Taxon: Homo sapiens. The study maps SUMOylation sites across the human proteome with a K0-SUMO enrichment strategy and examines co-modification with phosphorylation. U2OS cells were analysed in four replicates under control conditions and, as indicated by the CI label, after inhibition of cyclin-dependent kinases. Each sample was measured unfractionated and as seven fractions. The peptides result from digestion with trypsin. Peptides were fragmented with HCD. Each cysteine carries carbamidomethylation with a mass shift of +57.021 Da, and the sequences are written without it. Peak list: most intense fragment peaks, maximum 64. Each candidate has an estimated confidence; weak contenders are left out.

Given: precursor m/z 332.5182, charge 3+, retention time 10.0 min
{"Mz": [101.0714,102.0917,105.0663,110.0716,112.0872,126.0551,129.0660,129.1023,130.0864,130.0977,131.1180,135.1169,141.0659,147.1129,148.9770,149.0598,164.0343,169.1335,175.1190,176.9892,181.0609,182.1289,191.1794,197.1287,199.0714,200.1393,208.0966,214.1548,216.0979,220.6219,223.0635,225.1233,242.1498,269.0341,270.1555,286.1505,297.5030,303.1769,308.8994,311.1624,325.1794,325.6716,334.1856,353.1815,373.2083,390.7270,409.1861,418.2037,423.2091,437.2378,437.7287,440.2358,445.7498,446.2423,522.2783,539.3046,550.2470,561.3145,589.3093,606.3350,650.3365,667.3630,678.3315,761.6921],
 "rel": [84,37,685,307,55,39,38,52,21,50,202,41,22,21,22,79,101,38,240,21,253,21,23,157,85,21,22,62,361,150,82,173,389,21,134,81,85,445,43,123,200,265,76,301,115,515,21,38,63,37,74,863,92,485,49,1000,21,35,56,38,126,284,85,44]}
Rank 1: SQLQVHQR (99%)
Chemical formula: C41H70N16O13
Theoretical neutral mass: 994.5308 Da
Mass error: +1.9 ppm
Backbone bonds with an ion: 6 of 7
Neutral mass: 994.533 Da
Identified fragments: 101.0714 -> immonium Q, 110.0716 -> immonium H, 112.0872 -> immonium R-17, 175.1190 -> y1, 199.0714 -> b2-17, 214.1548 -> int QL-28, 216.0979 -> b2, 220.6219 -> y3^2+, 242.1498 -> int QL, 270.1555 -> y4^2+, 286.1505 -> y2-17, 303.1769 -> y2, 325.6716 -> y5-17^2+, 334.1856 -> y5^2+, 390.7270 -> y6^2+, 423.2091 -> y3-17, 440.2358 -> y3, 446.2423 -> y7-17^2+, 522.2783 -> y4-17, 539.3046 -> y4, 650.3365 -> y5-17, 667.3630 -> y5